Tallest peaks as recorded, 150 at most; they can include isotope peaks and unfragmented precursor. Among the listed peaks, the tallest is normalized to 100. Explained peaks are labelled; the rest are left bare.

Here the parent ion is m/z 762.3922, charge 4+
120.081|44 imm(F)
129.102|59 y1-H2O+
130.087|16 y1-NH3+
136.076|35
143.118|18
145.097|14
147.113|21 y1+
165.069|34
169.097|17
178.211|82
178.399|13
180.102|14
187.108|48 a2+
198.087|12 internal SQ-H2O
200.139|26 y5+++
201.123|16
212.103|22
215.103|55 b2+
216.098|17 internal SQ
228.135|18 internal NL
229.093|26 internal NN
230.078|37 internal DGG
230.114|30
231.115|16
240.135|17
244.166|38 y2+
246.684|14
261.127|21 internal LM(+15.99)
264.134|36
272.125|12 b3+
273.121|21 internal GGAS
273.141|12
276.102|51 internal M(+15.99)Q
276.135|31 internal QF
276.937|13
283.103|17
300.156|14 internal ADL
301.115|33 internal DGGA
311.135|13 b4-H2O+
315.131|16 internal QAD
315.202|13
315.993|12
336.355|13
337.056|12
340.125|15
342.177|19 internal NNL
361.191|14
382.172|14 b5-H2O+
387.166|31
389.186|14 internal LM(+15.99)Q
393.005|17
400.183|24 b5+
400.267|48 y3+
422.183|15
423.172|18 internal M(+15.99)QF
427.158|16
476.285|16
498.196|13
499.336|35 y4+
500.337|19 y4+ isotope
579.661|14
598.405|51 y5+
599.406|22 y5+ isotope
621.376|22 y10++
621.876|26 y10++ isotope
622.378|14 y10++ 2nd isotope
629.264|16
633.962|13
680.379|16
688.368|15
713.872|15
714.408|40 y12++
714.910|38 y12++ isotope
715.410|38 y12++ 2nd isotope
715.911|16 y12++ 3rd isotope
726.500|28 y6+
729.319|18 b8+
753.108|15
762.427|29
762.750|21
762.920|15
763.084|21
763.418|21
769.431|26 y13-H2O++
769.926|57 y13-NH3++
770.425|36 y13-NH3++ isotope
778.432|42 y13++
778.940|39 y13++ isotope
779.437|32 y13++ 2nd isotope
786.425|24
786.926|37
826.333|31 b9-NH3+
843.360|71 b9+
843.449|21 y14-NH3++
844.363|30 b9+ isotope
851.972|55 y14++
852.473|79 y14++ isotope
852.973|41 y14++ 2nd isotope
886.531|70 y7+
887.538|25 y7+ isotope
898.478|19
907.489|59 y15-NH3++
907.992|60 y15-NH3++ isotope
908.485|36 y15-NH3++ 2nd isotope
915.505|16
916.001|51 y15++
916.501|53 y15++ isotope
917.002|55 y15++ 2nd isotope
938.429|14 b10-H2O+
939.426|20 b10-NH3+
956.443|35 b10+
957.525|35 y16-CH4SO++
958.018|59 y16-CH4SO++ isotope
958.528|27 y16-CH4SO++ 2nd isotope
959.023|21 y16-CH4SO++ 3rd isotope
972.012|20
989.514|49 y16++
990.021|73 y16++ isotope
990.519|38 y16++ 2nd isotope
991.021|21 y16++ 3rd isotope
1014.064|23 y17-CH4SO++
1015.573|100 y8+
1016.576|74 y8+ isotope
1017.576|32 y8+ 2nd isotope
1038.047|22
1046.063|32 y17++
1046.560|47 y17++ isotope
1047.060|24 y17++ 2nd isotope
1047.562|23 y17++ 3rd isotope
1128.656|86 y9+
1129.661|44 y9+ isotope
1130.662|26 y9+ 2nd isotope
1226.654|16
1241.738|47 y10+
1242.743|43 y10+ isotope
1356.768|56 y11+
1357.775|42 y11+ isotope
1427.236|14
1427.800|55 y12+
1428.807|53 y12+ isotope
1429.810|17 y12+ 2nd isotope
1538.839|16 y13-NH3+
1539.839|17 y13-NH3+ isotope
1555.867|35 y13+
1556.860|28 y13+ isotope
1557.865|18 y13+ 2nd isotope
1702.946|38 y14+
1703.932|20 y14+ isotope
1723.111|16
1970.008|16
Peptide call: VDGGASQNNLLM(+15.99)QFQADLLEC(+57.02)KVVRPK
Probability: 99%
Modified residues: oxidation on M12 and carbamidomethylation on C21; Molecular formula: C130H216N38O42S2; Theoretical neutral mass: 3045.5376 Da; Cleavages seen: 22 of 26; Observed mass: 3045.540 Da

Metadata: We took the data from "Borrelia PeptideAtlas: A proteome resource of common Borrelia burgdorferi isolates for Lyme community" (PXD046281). This sample is of Borreliella burgdorferi origin. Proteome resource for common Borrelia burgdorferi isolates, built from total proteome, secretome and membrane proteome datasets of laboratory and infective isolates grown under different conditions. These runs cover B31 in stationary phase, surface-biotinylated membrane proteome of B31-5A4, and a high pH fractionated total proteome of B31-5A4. The sample: run type: fraction series; strain: B31-5A4; extract: total proteome, high pH reversed-phase fractionation; fraction: fraction 13.